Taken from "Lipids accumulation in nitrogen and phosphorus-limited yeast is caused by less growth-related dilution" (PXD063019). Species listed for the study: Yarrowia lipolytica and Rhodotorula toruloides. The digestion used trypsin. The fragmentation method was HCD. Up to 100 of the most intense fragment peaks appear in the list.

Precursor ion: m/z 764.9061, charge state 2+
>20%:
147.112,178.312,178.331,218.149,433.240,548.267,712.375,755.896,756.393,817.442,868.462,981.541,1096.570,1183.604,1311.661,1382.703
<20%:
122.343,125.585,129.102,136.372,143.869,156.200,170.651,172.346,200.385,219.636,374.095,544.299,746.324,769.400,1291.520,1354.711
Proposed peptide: RAQQLDGVIDSQAK [secure, 99%]
Mods: none
Molecular formula: C63H109N21O23
Theoretical neutral mass: 1527.8005 Da
Precursor error: -1.9 ppm
Share of listed intensity explained: 73%
Bond coverage: 8 of 13
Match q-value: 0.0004
Identified fragments: 147.112 (y1), 218.149 (y2), 433.240 (y4), 548.267 (y5), 817.442 (y8), 712.375 (b6), 769.400 (b7), 868.462 (b8), 981.541 (b9), 1096.570 (b10), 1183.604 (b11), 1311.661 (b12), 1382.703 (b13), 129.102 (y1-H2O), 1354.711 (y13-H2O), 755.896 (parent-H2O^2), 756.393 (parent-NH3^2)